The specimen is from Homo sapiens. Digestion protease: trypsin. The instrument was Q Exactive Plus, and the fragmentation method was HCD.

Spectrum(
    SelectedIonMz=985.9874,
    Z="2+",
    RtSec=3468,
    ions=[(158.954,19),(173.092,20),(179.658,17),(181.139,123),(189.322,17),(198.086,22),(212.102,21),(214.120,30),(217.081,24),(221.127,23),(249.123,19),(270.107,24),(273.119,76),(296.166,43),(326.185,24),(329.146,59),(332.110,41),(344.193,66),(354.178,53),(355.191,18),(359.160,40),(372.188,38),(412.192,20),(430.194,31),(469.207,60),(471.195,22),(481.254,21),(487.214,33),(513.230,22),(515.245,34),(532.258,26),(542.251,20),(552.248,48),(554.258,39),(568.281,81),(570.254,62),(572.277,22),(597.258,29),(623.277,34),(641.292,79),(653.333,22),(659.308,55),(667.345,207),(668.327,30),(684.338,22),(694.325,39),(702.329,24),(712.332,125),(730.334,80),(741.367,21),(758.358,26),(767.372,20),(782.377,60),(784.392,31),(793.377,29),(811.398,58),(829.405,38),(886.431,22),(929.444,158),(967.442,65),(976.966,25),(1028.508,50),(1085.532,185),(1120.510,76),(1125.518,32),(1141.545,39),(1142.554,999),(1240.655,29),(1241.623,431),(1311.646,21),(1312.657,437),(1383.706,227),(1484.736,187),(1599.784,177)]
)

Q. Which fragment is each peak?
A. 181.139 -> y1 +R[+6.0201]; 296.166 -> y2 +D; 481.254 -> y4 +NA; 568.281 -> y5 +S; 667.345 -> y6 +V; 782.377 -> y7 +D; 929.444 -> y8 +F; 1028.508 -> y9 +V; 1085.532 -> y10 +G; 1142.554 -> y11 +G; 1241.623 -> y12 +V; 1312.657 -> y13 +A; 1383.706 -> y14 +A; 1484.736 -> y15 +T; 1599.784 -> y16 +D; 273.119 -> b4; 372.188 -> b5 +V; 487.214 -> b6 +D; 659.308 -> b8 +TA; 730.334 -> b9 +A; 829.405 -> b10 +V; 886.431 -> b11 +G; 1125.518 -> y11-NH3; 198.086 -> b3-H2O; 354.178 -> b5-H2O; 469.207 -> b6-H2O; 570.254 -> b7-H2O; 641.292 -> b8-H2O; 712.332 -> b9-H2O; 811.398 -> b10-H2O; 344.193 -> a5; 976.966 -> parent-H2O++; 173.092 -> int. TA; 214.120 -> int. GGV; 217.081 -> int. DT; 329.146 -> int. GGVD

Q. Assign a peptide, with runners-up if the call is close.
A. GTGGVDTAAVGGVFDVSNADR[+6.0201]
Certainty: 0.90

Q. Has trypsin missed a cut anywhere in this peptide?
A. Count: 0.

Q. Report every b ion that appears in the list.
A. b4, b5, b6, b8, b9, b10 and b11.